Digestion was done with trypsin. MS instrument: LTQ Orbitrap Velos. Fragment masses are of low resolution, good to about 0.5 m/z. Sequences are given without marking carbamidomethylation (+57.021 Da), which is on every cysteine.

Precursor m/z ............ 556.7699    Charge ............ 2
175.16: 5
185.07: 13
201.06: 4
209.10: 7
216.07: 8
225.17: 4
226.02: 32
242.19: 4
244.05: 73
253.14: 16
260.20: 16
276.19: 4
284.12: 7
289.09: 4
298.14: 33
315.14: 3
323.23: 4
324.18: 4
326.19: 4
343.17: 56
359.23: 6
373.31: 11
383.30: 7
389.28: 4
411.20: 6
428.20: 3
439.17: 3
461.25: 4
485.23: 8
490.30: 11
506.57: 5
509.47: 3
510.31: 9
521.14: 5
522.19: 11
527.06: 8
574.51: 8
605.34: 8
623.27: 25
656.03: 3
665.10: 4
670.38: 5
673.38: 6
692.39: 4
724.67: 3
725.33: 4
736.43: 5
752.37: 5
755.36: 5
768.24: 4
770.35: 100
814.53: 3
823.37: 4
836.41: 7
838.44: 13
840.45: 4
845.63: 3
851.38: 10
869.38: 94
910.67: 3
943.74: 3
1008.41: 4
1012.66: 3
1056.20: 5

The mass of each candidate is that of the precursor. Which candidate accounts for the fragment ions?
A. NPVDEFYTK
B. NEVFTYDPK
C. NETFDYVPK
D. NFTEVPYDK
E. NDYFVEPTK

Option B: NEVFTYDPK. Matched ions (b and y): 1 for A, 8 for B, 6 for C, 2 for D and 1 for E.

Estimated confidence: almost certain
Peak labels: 216.07 = a(2); 226.02 = b(2)-H2O; 244.05 = b(2) or y(2); 315.14 = a(3); 326.19 = b(3)-NH3; 343.17 = b(3); 359.23 = y(3); 490.30 = b(4); 522.19 = y(4); 605.34 = y(5)-H2O; 623.27 = y(5); 752.37 = y(6)-H2O; 770.35 = y(6); 851.38 = y(7)-H2O or b(7)-H2O; 869.38 = y(7)